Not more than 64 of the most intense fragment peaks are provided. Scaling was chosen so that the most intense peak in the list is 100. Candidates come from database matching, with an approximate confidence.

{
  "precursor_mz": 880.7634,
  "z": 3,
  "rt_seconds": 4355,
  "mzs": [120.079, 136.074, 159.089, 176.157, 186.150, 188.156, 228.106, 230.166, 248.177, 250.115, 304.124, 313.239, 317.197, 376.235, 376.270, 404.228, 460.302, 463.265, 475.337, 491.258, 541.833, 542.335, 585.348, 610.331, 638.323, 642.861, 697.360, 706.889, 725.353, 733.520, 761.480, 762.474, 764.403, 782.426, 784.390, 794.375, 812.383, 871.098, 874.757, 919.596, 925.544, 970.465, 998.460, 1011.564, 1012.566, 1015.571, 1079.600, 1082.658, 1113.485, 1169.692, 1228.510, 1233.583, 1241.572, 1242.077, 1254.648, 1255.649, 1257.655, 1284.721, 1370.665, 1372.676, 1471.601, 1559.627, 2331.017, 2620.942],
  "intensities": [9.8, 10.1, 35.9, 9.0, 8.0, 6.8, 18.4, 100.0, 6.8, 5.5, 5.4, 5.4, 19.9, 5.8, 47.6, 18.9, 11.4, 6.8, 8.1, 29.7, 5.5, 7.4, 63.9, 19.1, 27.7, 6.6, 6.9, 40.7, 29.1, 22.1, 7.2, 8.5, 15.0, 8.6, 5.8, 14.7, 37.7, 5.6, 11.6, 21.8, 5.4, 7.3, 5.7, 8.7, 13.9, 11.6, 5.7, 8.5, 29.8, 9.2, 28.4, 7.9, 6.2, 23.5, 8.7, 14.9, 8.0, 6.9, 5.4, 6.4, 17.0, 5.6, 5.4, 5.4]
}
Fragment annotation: 120.079: imm(F), 136.074: imm(Y), 159.089: imm(W), 230.166: tag ion, 317.197: b1, 376.235: a2, 376.270: y1, 404.228: b2, 460.302: y3^2, 463.265: a3, 491.258: b3, 541.833: y4^2, 542.335: y4^2 M+1, 585.348: y5^2, 610.331: a4, 638.323: b4, 642.861: y6^2, 697.360: a5, 706.889: y8^2, 725.353: b5, 733.520: y2, 764.403: y9^2, 784.390: a6, 794.375: b6-H2O, 812.383: b6, 874.757: precursor-H2O^3, 919.596: y3, 970.465: a7, 998.460: b7, 1082.658: y4, 1113.485: b8, 1169.692: y5, 1228.510: b9, 1284.721: y6, 1471.601: b12
First choice: (tmt)-SSSFSSWDDGADSYWK(tmt)K(tmt), probability 99%
Molecular formula: C111[13C]12H177N24[15N]3O37; Matched intensity: 75%; Taxon: Mus musculus; Neutral mass: 2639.268 Da; Residues the ladder does not order: G10-A11

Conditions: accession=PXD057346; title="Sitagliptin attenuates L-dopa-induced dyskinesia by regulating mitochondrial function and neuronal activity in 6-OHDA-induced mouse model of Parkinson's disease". Species: Mus musculus. Recorded for this sample: run type: fraction series; material: striatum; mixed conditions: vehicle + L-dopa and sitagliptin + L-dopa; fraction: fraction 03. Enzyme used for proteolysis: trypsin. Peptides were fragmented with HCD and the spectra were recorded on Orbitrap Exploris 240.